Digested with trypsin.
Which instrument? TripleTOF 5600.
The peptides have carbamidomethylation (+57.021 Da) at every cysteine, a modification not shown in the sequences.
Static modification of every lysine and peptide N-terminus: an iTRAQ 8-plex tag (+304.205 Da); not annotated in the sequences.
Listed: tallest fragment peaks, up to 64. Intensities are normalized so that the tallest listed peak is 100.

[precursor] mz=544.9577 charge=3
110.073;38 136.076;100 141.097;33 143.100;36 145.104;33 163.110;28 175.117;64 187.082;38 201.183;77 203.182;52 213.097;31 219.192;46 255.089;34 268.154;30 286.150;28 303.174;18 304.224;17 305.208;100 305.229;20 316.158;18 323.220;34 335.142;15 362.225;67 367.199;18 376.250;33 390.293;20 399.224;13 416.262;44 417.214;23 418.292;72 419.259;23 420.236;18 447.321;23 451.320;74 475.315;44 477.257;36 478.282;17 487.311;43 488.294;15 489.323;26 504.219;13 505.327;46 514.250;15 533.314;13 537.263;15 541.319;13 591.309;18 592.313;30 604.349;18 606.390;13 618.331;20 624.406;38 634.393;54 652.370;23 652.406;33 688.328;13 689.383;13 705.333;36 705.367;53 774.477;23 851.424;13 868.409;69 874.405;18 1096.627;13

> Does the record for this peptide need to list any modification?
No.

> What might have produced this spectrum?
ISFIYSSDLQR
Match probability: 99%

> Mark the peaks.
136.076 [imm. Y], 175.117 [y1+], 286.150 [y2-NH3+], 303.174 [y2+], 305.208 [cleaved tag], 390.293 [a1+], 399.224 [y3-NH3+], 416.262 [y3+], 418.292 [b1+], 487.311 [b2-H2O+], 505.327 [b2+], 514.250 [y4-NH3+], 618.331 [y5+], 624.406 [a3+], 634.393 [b3-H2O+], 652.406 [b3+], 688.328 [y6-NH3+], 705.367 [y6+], 868.409 [y7+]

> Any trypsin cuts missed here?
Zero missed sites.

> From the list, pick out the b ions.
b1, b2 and b3.